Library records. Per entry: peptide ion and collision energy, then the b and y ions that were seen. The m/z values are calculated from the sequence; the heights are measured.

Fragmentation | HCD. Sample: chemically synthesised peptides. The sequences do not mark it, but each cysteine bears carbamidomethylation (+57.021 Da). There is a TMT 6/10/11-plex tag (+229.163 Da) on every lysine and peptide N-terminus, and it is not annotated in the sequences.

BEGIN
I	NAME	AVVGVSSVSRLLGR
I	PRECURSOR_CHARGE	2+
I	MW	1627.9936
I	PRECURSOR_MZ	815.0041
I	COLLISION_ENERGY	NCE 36
No.	m/z	Rel. Int.	Annotation
1	175.1190	44	y1
2	232.1404	8	y2
3	301.2073	93	b1
4	345.2245	4	y3
5	400.2757	100	b2
6	458.3085	20	y4
7	499.3441	54	b3
8	556.3656	34	b4
9	565.8356	4	y11++
10	586.3535	14	b10++
11	614.4097	4	y5
12	615.3699	5	y12++
13	642.8955	9	b11++
14	655.4340	26	b5
15	664.9041	7	y13++
16	699.4375	23	b12++
17	701.4417	4	y6
18	727.9482	41	b13++
19	742.4661	14	b6
20	800.5101	30	y7
21	829.4981	15	b7
22	887.5421	6	y8
23	974.5742	40	y9
24	1015.5985	8	b9
25	1073.6426	31	y10
26	1130.6641	28	y11
27	1171.6996	9	b10
28	1229.7324	22	y12
29	1328.8009	13	y13
30	1454.8893	37	b13
END

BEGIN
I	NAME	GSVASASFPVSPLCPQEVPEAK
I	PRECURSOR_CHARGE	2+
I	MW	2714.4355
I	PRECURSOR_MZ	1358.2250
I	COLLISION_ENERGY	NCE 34
No.	m/z	Rel. Int.	Annotation
1	374.2237	7	b2
2	376.2757	13	y1
3	447.3128	18	y2
4	473.2921	10	b3
5	544.3292	16	b4
6	631.3613	12	b5
7	673.4082	100	y4
8	702.3984	21	b6
9	772.4766	16	y5
10	789.4304	36	b7
11	890.4792	7	y14++
12	901.5192	9	y6
13	936.4988	47	b8
14	964.0135	3	y15++
15	1126.6306	30	y8
16	1132.6200	24	b10
17	1219.6520	32	b11
18	1286.6613	11	y9
19	1496.7980	19	y11
20	1583.8301	8	y12
21	1589.8195	8	b14
22	1779.9513	8	y14
END

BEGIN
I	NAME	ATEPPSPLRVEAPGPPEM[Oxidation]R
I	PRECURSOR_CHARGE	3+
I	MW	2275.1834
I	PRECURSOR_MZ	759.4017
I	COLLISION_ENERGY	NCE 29
No.	m/z	Rel. Int.	Annotation
1	175.1190	22	y1
2	301.2073	18	b1
3	322.1544	20	y2
4	323.1549	4	y5++
5	400.1920	5	y7++
6	402.2550	13	b2
7	531.2976	100	b3
8	589.8402	13	b9++
9	628.3503	6	b4
10	639.3744	3	b10++
11	703.8957	39	b11++
12	725.4031	4	b5
13	732.8850	2	y13++
14	739.4142	30	b12++
15	787.9406	3	b13++
16	799.3767	10	y7
17	812.4351	21	b6
18	816.4514	41	b14++
19	864.9777	6	b15++
20	870.4138	9	y8
21	873.4538	54	y16++
22	913.5042	4	b16++
23	978.0254	54	b17++
24	988.4990	6	y18++
25	999.4564	4	y9
26	1022.5720	3	b8
27	1051.5431	6	b18++
28	1098.5248	3	y10
29	1477.8212	3	b12
END